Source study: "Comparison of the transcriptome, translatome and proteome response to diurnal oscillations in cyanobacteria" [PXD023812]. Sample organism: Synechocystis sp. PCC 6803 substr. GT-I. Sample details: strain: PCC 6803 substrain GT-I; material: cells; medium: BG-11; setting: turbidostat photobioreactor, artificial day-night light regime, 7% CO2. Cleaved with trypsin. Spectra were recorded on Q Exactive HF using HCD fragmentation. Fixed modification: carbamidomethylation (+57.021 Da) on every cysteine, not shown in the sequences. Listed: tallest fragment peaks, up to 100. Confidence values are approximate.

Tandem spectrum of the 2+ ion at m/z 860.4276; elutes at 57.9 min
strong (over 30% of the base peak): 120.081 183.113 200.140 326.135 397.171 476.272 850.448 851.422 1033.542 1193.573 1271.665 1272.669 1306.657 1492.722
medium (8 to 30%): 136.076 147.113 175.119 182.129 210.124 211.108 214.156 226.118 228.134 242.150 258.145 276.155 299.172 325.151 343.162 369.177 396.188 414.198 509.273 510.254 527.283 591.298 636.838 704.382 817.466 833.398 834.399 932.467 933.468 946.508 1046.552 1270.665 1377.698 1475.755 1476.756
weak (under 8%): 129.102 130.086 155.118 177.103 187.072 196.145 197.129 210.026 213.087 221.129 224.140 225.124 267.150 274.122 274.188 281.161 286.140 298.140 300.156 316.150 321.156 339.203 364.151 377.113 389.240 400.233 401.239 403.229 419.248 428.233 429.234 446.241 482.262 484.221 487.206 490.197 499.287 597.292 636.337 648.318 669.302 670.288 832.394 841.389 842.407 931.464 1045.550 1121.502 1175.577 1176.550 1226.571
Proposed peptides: {"QVDALCSEILDSLEK": "99%"}
Elemental formula: C72H122N18O28S | Monoisotopic mass: 1718.8397 Da | Mass error: +0.6 ppm | Matched intensity: 58% | Cleavages seen: 13 of 14 | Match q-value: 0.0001 | Organism: Synechocystis sp. | Order taken from the database: Q1-V2
Marked peaks:
147.11,y1 +K
276.16,y2 +E
389.24,y3 +L
476.27,y4 +S
591.30,y5 +D
704.38,y6 +L
817.47,y7 +I
946.51,y8 +E
1033.54,y9 +S
1193.57,y10 +C
597.29,y10++
1306.66,y11 +L
1377.70,y12 +A
1492.72,y13 +D
228.13,b2 +QV
343.16,b3 +D
414.20,b4 +A
527.28,b5 +L
129.10,y1-H2O
130.09,y1-NH3
258.15,y2-H2O
400.23,y7-H2O++
1176.55,y10-NH3
210.12,b2-H2O
211.11,b2-NH3
325.15,b3-H2O
326.14,b3-NH3
396.19,b4-H2O
397.17,b4-NH3
509.27,b5-H2O
510.25,b5-NH3
669.30,b6-H2O
670.29,b6-NH3
1226.57,b11-H2O
200.14,a2
499.29,a5
851.42,precursor-H2O++
187.07,int. DA
274.12,int. LC
286.14,int. VDA
298.14,int. LDS-H2O
300.16,int. DAL
316.15,int. LDS
377.11,int. CSE
429.23,int. ILDS
490.20,int. LCSE